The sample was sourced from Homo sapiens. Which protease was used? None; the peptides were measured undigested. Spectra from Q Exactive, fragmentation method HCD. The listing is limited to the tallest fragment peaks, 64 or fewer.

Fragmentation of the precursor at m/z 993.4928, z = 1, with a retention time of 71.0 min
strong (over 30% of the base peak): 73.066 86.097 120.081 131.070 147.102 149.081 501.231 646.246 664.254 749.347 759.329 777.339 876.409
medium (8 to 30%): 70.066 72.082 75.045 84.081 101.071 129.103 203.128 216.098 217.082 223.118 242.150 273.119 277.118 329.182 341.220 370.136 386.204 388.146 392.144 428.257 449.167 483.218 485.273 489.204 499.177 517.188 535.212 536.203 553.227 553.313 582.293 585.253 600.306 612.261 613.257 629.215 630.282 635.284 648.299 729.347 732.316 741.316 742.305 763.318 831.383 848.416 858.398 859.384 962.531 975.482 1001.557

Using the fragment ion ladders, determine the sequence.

The precursor has m/z 993.4928 and charge 1+, which gives a neutral mass of 992.486 Da.

b ladder from the N-terminus, baseline proton = 1.007:
b2 277.118: +276.111 = a gap that may be E + F (this step gives no order)
b3 392.144: +115.026 = D
b4 449.167: +57.023 = G
b5 536.203: +87.036 = S
b6 664.254: +128.051 = Q
b7 777.339: +113.085 = L/I
b8 876.409: +99.070 = V
Gap from the last b ion to MH+ - H2O: 99.07 = V

The steps fix {276.111}DGSQLVV, where a mass stands for residues that they leave open. Read L as L or I.

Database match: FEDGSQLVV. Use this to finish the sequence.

Gap 276.111 -> FE (276.111)
Peptide mass: 992.481 Da (calculated).

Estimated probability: 0.99
Ion assignments:
777.339: b7+
759.329: b7-H2O+
664.254: b6+
86.097: imm L/I
876.409: b8+
646.246: b6-H2O+
120.081: imm F
749.347: a7+
386.204: int(GSQL)
388.146: int(DGSQ)
858.398: b8-H2O+
277.118: b2+
536.203: b5+
72.082: imm V
392.144: b3+
273.119: int(GSQ)
101.071: imm Q
341.220: int(QLV)
848.416: a8+
859.384: b8-NH3+
449.167: b4+
975.482: prec-H2O+
329.182: int(SQL)